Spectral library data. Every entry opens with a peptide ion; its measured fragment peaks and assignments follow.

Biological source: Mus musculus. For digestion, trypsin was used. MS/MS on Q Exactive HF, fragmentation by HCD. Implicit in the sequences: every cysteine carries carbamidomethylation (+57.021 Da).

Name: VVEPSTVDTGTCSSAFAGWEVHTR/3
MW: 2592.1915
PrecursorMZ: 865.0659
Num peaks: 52
120.081 44 imm. F
129.102 36
130.085 11
136.075 38
138.055 8
147.112 16
159.091 11 imm. W
171.149 100 a2
173.128 9 TV-CO internal
175.118 45 y1
183.148 17
185.092 10 PS internal
199.143 83 b2
199.178 12
201.124 10 TV internal
203.620 8
211.143 18
215.103 8 VD internal
216.770 7
227.175 8
245.127 7
268.128 12 PST-H2O internal
272.170 9
286.139 8 PST internal
304.965 19
338.180 17 VHT internal
343.196 41
349.424 7
366.129 10
368.067 7
379.160 13
386.102 7
410.350 8
413.223 14 y3
450.234 8
478.229 10
512.288 18 y4
641.339 10 y5
707.290 8
827.406 13 b8
847.427 51
855.896 9
884.434 64 y7
941.415 12 y17²⁺
955.473 40 y8
1000.966 8
1102.533 34 y9
1133.494 12 y21²⁺
1260.598 10 y11
1386.701 10
1707.055 11
1881.851 8 y17
Posterior probability: 99%

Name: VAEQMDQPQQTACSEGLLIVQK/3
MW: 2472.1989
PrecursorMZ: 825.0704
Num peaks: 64
120.081 100
129.065 8
129.102 31 y1-H2O
130.086 17 y1-NH3
133.042 9 imm. C(cam)
136.075 24
143.117 24 a2
147.112 24 y1
171.112 28 b2
173.127 15
175.118 55
185.127 6
191.117 51
201.086 8
201.122 19
212.103 14
219.112 68
219.147 33
222.648 15
226.117 39
228.133 16
240.096 17
244.091 33
257.160 9 y2-H2O
258.106 17
258.143 21 y2-NH3
275.169 19 y2
300.153 18 b3
304.160 75
314.151 9
329.142 8 AEQ internal
337.148 7
354.173 23 QPQ internal
362.167 8
374.238 46 y3
375.130 7 QMD internal
399.149 21
428.210 19 b4
433.205 14
437.211 14
487.324 31 y4
547.280 19
579.311 8
600.402 9 y5
661.308 19
674.278 8 b6
676.319 15
760.381 7
770.504 16 y7
802.336 24 b7
819.892 8
823.390 28
986.569 19 y9
992.490 8
1002.478 23
1018.963 7
1103.535 39
1146.602 22 y10
1166.523 6
1216.604 8
1217.625 20
1237.582 7
1331.631 23
1404.559 19
Posterior probability: 99%

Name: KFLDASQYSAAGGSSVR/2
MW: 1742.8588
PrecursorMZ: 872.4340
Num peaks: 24
120.081 8 imm. F
129.102 100
136.227 9
175.119 14 y1
193.839 10
195.171 8
223.490 32
261.155 10
294.126 8
317.870 9
329.539 8
341.440 8
389.163 35
408.913 10
504.282 12 b4
562.291 19 y6
628.542 9
791.395 20 y9
954.449 36 y10
1169.536 18 y12
1240.584 21 y13
1355.592 19 y14
1402.155 9
1468.693 33 y15
Posterior probability: 99%

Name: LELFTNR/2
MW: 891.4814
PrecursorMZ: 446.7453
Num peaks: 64
120.081 55 imm. F
129.102 23
130.065 3
130.086 11
136.075 19
143.117 4
147.112 26
152.106 3
157.133 42
158.091 9 y1-NH3
167.055 8
175.118 33 y1
185.128 24
185.164 24
197.127 8
199.180 7
213.159 2
215.138 92 a2
216.098 2 TN internal
218.149 5
221.090 2
221.992 3
222.017 4
227.102 3
233.163 10 LF-CO internal
243.133 55 b2
255.106 3
260.195 8
261.157 5 LF internal
262.148 2
272.135 9 y2-NH3
283.142 5
289.160 7 y2
300.153 6
304.965 2
317.217 17
334.138 11
336.118 14
349.189 5
356.156 2
359.026 9
360.027 23
361.024 15
373.182 10 y3-NH3
390.207 29 y3
407.153 5
421.205 5
449.204 10
465.180 3
480.280 28
496.256 6
520.244 13 y4-NH3
534.288 2
537.187 2
537.275 52 y4
595.306 19
633.329 7 y5-NH3
650.358 100 y5
665.332 5
682.320 9
708.387 22
761.389 9 y6-H2O
779.411 52
781.399 5
Posterior probability: 99%